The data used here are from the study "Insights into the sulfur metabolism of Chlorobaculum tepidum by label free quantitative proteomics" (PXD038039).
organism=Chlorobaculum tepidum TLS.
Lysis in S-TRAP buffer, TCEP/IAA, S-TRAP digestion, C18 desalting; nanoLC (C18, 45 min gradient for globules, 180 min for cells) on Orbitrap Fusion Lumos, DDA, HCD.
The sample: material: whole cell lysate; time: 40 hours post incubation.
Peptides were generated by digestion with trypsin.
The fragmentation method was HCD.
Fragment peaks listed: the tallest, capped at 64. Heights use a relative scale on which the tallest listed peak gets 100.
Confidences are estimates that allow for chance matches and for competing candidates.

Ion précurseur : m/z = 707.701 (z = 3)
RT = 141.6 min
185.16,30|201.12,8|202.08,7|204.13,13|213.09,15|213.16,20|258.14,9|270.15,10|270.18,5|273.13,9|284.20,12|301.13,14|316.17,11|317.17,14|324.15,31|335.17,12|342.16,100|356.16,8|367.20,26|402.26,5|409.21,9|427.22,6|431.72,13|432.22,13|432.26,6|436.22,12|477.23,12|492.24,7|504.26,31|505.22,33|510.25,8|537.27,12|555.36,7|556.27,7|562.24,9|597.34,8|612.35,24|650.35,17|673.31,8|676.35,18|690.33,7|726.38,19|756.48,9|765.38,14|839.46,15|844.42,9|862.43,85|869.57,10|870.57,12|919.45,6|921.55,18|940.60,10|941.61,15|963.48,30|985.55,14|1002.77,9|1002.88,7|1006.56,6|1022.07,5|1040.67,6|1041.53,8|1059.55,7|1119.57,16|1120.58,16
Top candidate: VALGGAQELYGVTPDLTTMGK (prob. 98%)
Modifications: none
Formula: C93H153N23O31S
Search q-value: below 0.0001
From protein: Glutamate-1-semialdehyde 2,1-aminomutase (hemL, Q8KAQ7)
Protein positions: 249-269
Organism: Chlorobaculum tepidum
Assigned peaks:
185.16,30 <unknown>|201.12,8 <unknown>|202.08,7 <unknown>|204.13,13 <y2>|213.09,15 <unknown>|213.16,20 <unknown>|258.14,9 <GVT internal>|270.15,10 <unknown>|270.18,5 <unknown>|273.13,9 <unknown>|284.20,12 <b3>|301.13,14 <unknown>|316.17,11 <unknown>|317.17,14 <y6-NH3^2>|324.15,31 <unknown>|335.17,12 <y3>|342.16,100 <unknown>|356.16,8 <unknown>|367.20,26 <unknown>|402.26,5 <unknown>|409.21,9 <unknown>|427.22,6 <TPDL internal>|431.72,13 <y8^2>|432.22,13 <y8^2+i>|432.26,6 <unknown>|436.22,12 <y4>|477.23,12 <unknown>|492.24,7 <unknown>|504.26,31 <unknown>|505.22,33 <unknown>|510.25,8 <unknown>|537.27,12 <y5>|555.36,7 <unknown>|556.27,7 <unknown>|562.24,9 <unknown>|597.34,8 <b7>|612.35,24 <unknown>|650.35,17 <y6>|673.31,8 <unknown>|676.35,18 <unknown>|690.33,7 <unknown>|726.38,19 <b8>|756.48,9 <unknown>|765.38,14 <y7>|839.46,15 <b9>|844.42,9 <y8-H2O>|862.43,85 <y8>|869.57,10 <unknown>|870.57,12 <unknown>|919.45,6 <y18^2>|921.55,18 <unknown>|940.60,10 <unknown>|941.61,15 <unknown>|963.48,30 <y9>|985.55,14 <unknown>|1002.77,9 <unknown>|1002.88,7 <unknown>|1006.56,6 <unknown>|1022.07,5 <unknown>|1040.67,6 <unknown>|1041.53,8 <b11-H2O>|1059.55,7 <b11>|1119.57,16 <y11>|1120.58,16 <unknown>